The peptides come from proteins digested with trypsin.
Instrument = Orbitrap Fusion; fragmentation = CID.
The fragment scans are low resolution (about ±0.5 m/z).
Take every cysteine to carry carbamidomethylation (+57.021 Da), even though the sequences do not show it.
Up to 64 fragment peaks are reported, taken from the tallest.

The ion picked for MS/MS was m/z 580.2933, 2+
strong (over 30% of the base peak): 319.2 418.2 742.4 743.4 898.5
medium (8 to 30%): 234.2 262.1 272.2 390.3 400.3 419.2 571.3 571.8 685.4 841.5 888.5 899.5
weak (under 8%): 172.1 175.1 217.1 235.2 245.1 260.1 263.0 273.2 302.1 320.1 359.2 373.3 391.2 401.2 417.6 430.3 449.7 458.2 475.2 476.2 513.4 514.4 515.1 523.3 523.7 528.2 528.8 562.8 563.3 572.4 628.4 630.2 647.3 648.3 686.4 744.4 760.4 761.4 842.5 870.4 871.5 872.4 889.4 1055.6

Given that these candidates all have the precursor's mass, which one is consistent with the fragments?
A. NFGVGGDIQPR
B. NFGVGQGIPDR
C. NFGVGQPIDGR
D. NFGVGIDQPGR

Answer: A
Tally of matched b and y ions: 18 for A, 12 for B, 11 for C and 12 for D.

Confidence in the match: 0.99
Fragment matches: 272.2 is y2, 400.3 is y3, 513.4 is y4, 628.4 is y5, 685.4 is y6, 742.4 is y7, 841.5 is y8, 898.5 is y9, 449.7 is y9^2, 523.3 is y10^2, 262.1 is b2, 319.2 is b3, 418.2 is b4, 475.2 is b5, 647.3 is b7, 760.4 is b8, 888.5 is b9, 245.1 is b2-17, 302.1 is b3-17, 458.2 is b5-17, 870.4 is b9-18, 871.5 is b9-17, 234.2 is a2, 390.3 is a4, 571.3 is parent-18^2, 419.2 is b4 iso1, 476.2 is b5 iso1, 648.3 is b7 iso1, 686.4 is y6 iso1, 743.4 is y7 iso1, 761.4 is b8 iso1, 842.5 is y8 iso1, 872.4 is b9-17 iso1, 889.4 is b9 iso1, 899.5 is y9 iso1